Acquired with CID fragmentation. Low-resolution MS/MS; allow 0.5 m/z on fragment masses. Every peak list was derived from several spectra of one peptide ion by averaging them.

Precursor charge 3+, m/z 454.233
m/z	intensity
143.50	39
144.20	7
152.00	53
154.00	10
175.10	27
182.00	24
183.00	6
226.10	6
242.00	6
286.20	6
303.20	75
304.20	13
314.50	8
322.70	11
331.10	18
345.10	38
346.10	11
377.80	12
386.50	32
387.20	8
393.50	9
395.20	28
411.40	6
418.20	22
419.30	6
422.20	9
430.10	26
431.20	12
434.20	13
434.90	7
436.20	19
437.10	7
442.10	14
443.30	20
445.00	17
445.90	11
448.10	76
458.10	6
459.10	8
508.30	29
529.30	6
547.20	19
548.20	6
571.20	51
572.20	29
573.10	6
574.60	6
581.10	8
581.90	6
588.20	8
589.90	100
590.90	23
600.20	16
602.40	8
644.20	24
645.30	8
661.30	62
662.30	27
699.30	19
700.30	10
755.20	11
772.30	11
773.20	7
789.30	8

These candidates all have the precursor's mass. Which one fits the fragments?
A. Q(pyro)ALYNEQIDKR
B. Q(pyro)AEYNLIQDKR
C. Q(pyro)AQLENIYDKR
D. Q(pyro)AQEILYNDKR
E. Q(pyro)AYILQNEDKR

E fits best. Matched b and y fragment ions: 9 for A, 9 for B, 7 for C, 6 for D and 16 for E.

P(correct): 99%
Peak annotations:
y2^2 152.00
y1 175.10
y2-NH3 286.20
y2 303.20
y5^2 331.10
y6^2 395.20
y3 418.20
y3 isotope 419.30
b4 459.10
y8^2 508.30
y4-H2O 529.30
y4 547.20
y4 isotope 548.20
y9^2 589.90
y5 661.30
y5 isotope 662.30
y6-NH3 772.30
y6-NH3 isotope 773.20
y6 789.30